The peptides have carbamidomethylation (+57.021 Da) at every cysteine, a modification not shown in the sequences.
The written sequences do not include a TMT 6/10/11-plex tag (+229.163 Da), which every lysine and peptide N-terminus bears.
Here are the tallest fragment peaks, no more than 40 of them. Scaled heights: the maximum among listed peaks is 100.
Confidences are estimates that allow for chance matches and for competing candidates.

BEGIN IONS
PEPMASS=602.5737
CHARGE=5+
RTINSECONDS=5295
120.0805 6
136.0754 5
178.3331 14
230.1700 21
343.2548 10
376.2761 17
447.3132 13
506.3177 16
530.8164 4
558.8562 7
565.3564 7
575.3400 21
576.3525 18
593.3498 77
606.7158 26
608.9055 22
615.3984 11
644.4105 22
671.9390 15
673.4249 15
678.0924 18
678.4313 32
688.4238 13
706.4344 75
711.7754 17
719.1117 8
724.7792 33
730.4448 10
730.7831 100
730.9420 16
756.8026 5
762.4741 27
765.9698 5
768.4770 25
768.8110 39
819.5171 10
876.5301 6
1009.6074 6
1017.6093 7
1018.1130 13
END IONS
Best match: LYSILGTTLKDEGKLLEAK - 0.99
Modifications: only the fixed ones
Elemental formula: C127[13C]16H242N26[15N]4O38
Calculated monoisotopic mass: 3007.8344 Da
Precursor mass error: -0.8 ppm
Explained intensity: 78%
Species: Homo sapiens
Measured neutral mass: 3007.832 Da
Ion assignments: y1 at 376.2761, y2 at 447.3132, y3 at 576.3525, y7^2 at 608.9055, y8^2 at 673.4249, y9^2 at 730.9420, y10^3 at 606.7158, y11^3 at 644.4105, y12^3 at 678.0924, y13^3 at 711.7754, y14^3 at 730.7831, y15^3 at 768.4770, b1 at 343.2548, b2 at 506.3177, b3 at 593.3498, b4 at 706.4344, b5 at 819.5171, b3-18 at 575.3400, b4-18 at 688.4238, a3 at 565.3564, immonium Y at 136.0754, tag ion at 230.1700, y12^3 13C at 678.4313, y15^3 13C at 768.8110

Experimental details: The material is from Homo sapiens. Digest: trypsin. For these measurements the instrument was Orbitrap Fusion Lumos and fragmentation was done by HCD.